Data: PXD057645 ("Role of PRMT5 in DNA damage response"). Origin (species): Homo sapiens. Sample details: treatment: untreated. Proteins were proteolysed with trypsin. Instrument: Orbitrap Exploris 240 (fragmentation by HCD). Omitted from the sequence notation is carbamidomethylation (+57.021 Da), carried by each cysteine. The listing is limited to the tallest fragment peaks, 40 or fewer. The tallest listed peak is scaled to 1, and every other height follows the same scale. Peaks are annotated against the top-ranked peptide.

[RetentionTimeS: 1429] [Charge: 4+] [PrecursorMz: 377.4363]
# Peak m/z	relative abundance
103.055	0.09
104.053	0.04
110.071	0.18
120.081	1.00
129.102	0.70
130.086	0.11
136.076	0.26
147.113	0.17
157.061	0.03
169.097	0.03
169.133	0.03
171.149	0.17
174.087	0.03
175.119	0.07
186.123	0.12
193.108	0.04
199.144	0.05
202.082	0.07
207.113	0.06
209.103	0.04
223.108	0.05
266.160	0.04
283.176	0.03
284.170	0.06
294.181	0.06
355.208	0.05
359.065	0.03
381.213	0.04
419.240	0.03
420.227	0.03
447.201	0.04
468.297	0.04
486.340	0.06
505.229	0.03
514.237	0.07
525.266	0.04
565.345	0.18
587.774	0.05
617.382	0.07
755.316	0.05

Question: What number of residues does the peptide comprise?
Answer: 14 residues in total.

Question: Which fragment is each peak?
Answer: 147.11 [y1 +K], 294.18 [y2 +F], 381.21 [y3 +S], 525.27 [y5 +GS], 755.32 [y7 +DD], 514.24 [y10++ +SGK], 587.77 [y11++ +F], 129.10 [y1-H2O], 130.09 [y1-NH3], 505.23 [y10-H2O++], 420.23 [internal-GKFS], 120.08 [imm(F)]

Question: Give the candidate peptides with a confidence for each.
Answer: FGKFSGKDDGSSFK - confident, 99%